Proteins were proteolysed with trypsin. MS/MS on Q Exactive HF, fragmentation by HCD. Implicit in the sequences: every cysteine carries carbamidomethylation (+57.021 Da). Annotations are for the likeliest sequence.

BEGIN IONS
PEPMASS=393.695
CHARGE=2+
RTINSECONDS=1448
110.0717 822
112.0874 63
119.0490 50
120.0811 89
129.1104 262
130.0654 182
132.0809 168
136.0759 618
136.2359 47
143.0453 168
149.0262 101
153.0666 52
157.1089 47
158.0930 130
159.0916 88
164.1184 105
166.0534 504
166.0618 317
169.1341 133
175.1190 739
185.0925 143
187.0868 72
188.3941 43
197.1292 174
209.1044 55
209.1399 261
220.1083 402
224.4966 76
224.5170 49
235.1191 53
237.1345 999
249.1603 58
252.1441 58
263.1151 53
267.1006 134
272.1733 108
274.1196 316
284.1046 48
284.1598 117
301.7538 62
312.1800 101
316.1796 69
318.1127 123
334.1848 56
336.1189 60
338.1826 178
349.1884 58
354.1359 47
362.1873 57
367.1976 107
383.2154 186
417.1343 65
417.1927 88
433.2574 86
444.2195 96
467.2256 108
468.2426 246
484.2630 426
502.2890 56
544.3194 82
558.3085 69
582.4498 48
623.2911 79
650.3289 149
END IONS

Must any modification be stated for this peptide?
Yes. Reportable: oxidation on M7.

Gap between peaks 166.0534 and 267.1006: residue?
They sit 101.0472 apart, and that matches threonine (T) (residue mass 101.0477).

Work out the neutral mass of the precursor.
M = (m/z − 1.00728) × 2 = 785.375 Da.

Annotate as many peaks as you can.
166.0534 y1; 267.1006 y2; 354.1359 y3; 237.1345 b2; 334.1848 b3; 433.2574 b4; 336.1189 y3-H2O; 316.1796 b3-H2O; 209.1399 a2; 284.1598 internal-PVS; 110.0717 Imm-H

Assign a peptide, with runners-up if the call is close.
VHPVSTM[Oxidation] (confident, 98%)

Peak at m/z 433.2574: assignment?
That peak, m/z 433.2574, is b4: the first 4 residues (VHPV), charge 1+.

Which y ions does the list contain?
y1, y2 and y3.

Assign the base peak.
The ion at m/z 237.1345 is b2, corresponding to the first 2 residues (VH), charge 1+.

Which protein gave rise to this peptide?
L-lactate dehydrogenase C chain (LDHC, P07864), residues 270 to 276; the same sequence is also encoded elsewhere (other genes: 1).